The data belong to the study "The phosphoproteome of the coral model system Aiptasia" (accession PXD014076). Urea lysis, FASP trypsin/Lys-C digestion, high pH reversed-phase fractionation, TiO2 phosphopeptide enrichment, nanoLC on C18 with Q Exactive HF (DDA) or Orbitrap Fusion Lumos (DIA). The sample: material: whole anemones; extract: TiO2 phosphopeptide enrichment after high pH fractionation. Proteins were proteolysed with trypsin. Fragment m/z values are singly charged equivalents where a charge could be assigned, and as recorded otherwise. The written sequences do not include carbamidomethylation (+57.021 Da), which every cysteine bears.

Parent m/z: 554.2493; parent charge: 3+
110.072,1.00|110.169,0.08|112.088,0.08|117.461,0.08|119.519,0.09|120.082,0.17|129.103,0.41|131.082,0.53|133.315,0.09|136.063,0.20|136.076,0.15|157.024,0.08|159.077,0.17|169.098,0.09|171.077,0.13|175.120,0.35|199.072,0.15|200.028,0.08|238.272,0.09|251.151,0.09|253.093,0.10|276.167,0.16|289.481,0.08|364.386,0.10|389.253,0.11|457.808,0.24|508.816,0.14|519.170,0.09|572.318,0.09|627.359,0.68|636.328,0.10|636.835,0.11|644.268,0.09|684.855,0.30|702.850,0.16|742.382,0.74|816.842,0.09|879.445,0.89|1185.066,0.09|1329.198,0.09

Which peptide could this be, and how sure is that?
SAS(+79.97)EVDLHDTHLTR, near certain

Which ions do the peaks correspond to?
175.120 y1+, 276.167 y2+, 389.253 y3+, 627.359 y5+, 742.382 y6+, 879.445 y7+, 159.077 b2+, 702.850 y12-H3PO4++, 131.082 a2+, 251.151 LH internal, 253.093 HD internal, 110.072 Imm-H, 112.088 Imm-R-NH3

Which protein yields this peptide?
Attractin/MKLN-like beta-propeller domain-containing protein (A0A913XTU2), residues 46 to 59.